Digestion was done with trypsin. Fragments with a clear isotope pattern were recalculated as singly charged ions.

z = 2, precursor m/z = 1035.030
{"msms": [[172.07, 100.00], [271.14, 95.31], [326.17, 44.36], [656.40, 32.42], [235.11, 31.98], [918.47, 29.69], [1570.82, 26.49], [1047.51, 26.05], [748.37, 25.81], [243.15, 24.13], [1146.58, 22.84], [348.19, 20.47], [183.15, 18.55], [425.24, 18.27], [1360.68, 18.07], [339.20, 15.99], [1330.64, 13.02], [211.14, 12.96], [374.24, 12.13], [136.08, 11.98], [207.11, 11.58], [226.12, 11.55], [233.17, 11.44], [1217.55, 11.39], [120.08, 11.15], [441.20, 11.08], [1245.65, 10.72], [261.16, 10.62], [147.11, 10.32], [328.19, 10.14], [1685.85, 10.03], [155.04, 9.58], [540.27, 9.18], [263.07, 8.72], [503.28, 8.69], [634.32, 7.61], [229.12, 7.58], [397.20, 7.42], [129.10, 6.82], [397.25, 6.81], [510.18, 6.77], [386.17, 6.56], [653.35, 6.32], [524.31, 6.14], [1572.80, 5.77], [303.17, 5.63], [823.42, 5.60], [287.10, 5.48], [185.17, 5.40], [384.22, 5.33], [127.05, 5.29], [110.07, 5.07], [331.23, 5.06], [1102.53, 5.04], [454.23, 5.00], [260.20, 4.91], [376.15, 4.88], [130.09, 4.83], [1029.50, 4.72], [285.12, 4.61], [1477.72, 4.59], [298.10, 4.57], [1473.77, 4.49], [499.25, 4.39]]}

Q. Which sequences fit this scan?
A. GNVIDPIDVVEGINMENLK
ID confidence: high, 99%

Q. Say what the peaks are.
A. [(147.11, "y1"), (260.20, "y2"), (374.24, "y3"), (503.28, "y4"), (634.32, "y5"), (748.37, "y6"), (918.47, "y8"), (1047.51, "y9"), (1146.58, "y10"), (1245.65, "y11"), (1360.68, "y12"), (1473.77, "y13"), (1570.82, "y14"), (1685.85, "y15"), (172.07, "b2"), (271.14, "b3"), (384.22, "b4"), (499.25, "b5"), (129.10, "y1-18"), (130.09, "y1-17"), (1029.50, "y9-18"), (155.04, "b2-17"), (243.15, "a3"), (183.15, "internal-PI-28"), (211.14, "internal-PI"), (229.12, "internal-ID"), (326.17, "internal-IDP"), (328.19, "internal-VID"), (425.24, "internal-VIDP"), (441.20, "internal-DPID"), (524.31, "internal-PIDVV"), (653.35, "internal-PIDVVE")]

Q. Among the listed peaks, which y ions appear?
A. y1, y2, y3, y4, y5, y6, y8, y9, y10, y11, y12, y13, y14 and y15.

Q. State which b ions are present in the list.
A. b2, b3, b4 and b5.